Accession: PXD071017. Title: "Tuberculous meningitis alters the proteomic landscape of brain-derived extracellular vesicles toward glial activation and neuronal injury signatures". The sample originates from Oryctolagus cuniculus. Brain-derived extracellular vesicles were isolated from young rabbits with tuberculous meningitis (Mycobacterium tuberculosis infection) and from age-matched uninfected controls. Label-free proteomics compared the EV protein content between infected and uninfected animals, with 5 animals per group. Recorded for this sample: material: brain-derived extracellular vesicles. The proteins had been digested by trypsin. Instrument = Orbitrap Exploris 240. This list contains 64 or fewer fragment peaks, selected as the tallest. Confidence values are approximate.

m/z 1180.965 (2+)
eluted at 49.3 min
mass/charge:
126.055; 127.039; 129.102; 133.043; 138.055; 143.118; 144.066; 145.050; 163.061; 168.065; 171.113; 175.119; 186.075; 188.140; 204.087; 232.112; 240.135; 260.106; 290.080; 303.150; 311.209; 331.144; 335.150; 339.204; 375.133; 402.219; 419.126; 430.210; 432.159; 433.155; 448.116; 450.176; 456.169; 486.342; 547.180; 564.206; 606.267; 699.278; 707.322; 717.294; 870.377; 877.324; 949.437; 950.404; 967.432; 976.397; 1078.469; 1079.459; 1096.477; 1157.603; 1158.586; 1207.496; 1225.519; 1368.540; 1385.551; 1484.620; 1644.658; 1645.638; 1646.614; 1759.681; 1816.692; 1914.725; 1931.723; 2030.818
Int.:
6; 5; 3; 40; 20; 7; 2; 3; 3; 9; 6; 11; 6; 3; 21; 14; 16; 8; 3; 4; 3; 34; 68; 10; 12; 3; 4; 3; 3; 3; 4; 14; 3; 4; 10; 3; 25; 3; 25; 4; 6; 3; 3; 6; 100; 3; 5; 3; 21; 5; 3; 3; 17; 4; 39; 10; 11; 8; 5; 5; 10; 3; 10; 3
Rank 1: GLC[Carbamidomethyl]VDGDC[Carbamidomethyl]VC[Carbamidomethyl]EEPYTGVDC[Carbamidomethyl]R
Match confidence: 99%
Formula: C93H145N27O37S4; Theoretical neutral mass: 2359.9178 Da; Explained intensity: 78%; Bonds covered: 17 of 19; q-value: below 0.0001; Protein: Tenascin-R (TNR, G1TEG5); Position in protein: 244-263; Order taken from the database: G1-L2, G16-V17
Peaks accounted for: y8 at 967.432 | y2 at 335.150 | C(cam) immonium at 133.043 | y11 at 1385.551 | b3 at 331.144 | y6 at 707.322 | y5 at 606.267 | y9 at 1096.477 | y10 at 1225.519 | int(C[Carbamidomethyl]V-CO) at 232.112 | y3 at 450.176 | int(C[Carbamidomethyl]VD) at 375.133 | y1 at 175.119 | y13 at 1644.658 | y15 at 1816.692 | y12 at 1484.620 | y16 at 1931.723 | int(C[Carbamidomethyl]V) at 260.106 | a2 at 143.118 | y7 at 870.377 | b2 at 171.113 | y8-NH3 at 950.404 | y14 at 1759.681 | y9-H2O at 1078.469 | int(C[Carbamidomethyl]EE) at 419.126 | b7 at 717.294 | y11-NH3 at 1368.540 | a3 at 303.150 | int(DGDC[Carbamidomethyl]) at 448.116 | b7-H2O at 699.278 | y10-H2O at 1207.496 | b8 at 877.324 | y16-NH3 at 1914.725 | int(C[Carbamidomethyl]E) at 290.080 | y9-NH3 at 1079.459 | b4 at 430.210 | y3-NH3 at 433.155 | a4 at 402.219 | int(C[Carbamidomethyl]VDG) at 432.159 | y17 at 2030.818 | b9 at 976.397